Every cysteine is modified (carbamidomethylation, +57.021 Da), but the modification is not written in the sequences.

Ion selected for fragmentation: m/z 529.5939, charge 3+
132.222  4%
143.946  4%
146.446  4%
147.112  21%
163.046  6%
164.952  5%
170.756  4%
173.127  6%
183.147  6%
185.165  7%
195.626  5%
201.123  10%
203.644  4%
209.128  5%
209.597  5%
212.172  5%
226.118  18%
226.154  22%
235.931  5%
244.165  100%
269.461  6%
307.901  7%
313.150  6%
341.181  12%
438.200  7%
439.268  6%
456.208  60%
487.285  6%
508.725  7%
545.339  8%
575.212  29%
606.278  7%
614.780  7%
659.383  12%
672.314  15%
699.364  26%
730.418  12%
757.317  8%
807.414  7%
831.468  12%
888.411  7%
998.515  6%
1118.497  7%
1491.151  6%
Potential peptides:
1. PQSM(ox)DLSLPDKDPK - confident
Mods: oxidation on M4; Elemental formula: C67H111N17O25S; Calculated mass: 1585.7658 Da; Share of listed intensity explained: 66%; Backbone bonds with an ion: 7 of 13; Protein: Biopolymer transporter ExbD (Fjoh_0491, A5FMP2); Species: Flavobacterium johnsoniae; Neutral mass: 1585.760 Da; Residues the ladder does not order: P1-Q2, M4-D5, L6-L8, P9-D10, K11-D12
Explained peaks:
132.222  4% ?
143.946  4% ?
146.446  4% ?
147.112  21% y(1)+
163.046  6% ?
164.952  5% ?
170.756  4% ?
173.127  6% int LS-CO
183.147  6% ?
185.165  7% ?
195.626  5% ?
201.123  10% int LS
203.644  4% ?
209.128  5% ?
209.597  5% ?
212.172  5% ?
226.118  18% b(2)+
226.154  22% y(2)-H2O+
235.931  5% ?
244.165  100% y(2)+
269.461  6% ?
307.901  7% ?
313.150  6% b(3)+
341.181  12% y(3)-H2O+
438.200  7% ?
439.268  6% ?
456.208  60% int PDKD
487.285  6% y(4)+
508.725  7% ?
545.339  8% ?
575.212  29% b(5)+
606.278  7% b(11)-NH3++
614.780  7% ?
659.383  12% ?
672.314  15% b(12)++
699.364  26% y(6)+
730.418  12% ?
757.317  8% b(7)-H2O+
807.414  7% ?
831.468  12% ?
888.411  7% b(8)+
998.515  6% ?
1118.497  7% ?
1491.151  6% ?

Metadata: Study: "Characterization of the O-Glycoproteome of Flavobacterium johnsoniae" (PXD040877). The sample derives from Flavobacterium johnsoniae UW101. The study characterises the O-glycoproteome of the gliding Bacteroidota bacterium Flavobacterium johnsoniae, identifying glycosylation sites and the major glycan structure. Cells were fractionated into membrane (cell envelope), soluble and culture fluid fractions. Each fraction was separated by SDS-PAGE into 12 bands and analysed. Sample details: strain: UW101; extract: SDS-PAGE gel bands, trypsin digest. The protease used was trypsin. Mass spectrometer: Orbitrap Fusion Lumos.